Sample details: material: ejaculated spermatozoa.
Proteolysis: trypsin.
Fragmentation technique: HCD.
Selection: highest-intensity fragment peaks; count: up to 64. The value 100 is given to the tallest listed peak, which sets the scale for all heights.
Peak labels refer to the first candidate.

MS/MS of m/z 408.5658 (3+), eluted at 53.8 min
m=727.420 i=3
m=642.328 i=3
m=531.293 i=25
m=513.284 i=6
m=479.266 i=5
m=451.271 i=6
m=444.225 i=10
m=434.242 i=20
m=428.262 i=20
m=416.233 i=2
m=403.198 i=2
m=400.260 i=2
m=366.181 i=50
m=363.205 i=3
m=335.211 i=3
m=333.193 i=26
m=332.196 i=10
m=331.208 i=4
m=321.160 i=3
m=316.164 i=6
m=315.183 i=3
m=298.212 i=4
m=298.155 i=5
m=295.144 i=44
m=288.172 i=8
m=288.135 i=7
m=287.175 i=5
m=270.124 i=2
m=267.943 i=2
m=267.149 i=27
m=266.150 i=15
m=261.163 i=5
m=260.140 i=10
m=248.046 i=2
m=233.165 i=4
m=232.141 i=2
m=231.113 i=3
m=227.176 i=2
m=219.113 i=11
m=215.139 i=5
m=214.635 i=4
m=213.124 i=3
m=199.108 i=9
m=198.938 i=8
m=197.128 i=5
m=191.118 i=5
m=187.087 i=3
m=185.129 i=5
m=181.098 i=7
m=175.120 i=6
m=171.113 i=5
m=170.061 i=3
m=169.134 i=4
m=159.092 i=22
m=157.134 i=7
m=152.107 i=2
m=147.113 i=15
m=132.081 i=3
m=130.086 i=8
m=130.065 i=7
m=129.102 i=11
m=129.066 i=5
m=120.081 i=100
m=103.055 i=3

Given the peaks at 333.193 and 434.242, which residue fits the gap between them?
The two peaks differ by 101.049; this matches threonine (T), residue mass 101.048.

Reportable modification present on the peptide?
No.

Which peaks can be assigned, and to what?
y1 +K = 147.113; y2 +W = 333.193; y3 +T = 434.242; y4 +P = 531.293; y4^2 = 266.150; b2 +FF = 295.144; b3 +A = 366.181; b4 +L = 479.266; y1-18 = 129.102; y1-17 = 130.086; y2-18 = 315.183; y2-17 = 316.164; y3-18 = 416.233; y4-18 = 513.284; y6-18 = 727.420; a2 = 267.149; a4 = 451.271; internal AL-28 = 157.134; internal TP-28 = 171.113; internal TP-18 = 181.098; internal AL = 185.129; internal FA-28 = 191.118; internal LT-18 = 197.128; internal TP = 199.108; internal LT = 215.139; internal FA = 219.113; internal LL = 227.176; internal TW-28 = 260.140; internal TW-18 = 270.124; internal TW = 288.135; internal ALL = 298.212; internal FAL = 332.196; imm(F) = 120.081; imm(W) = 159.092

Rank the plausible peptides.
1. FFALLTPTWK (confidence 99%)

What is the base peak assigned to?
Ion: imm(F). m/z: 120.081. Corresponds to the immonium ion of phenylalanine.

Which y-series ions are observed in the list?
y1, y2, y3 and y4.

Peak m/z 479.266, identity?
The ion observed at m/z 479.266 is b4. It represents the first 4 residues (FFAL), charge 1+.

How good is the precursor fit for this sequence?
The m/z should be 408.5656 in theory, so the error is +0.4 ppm.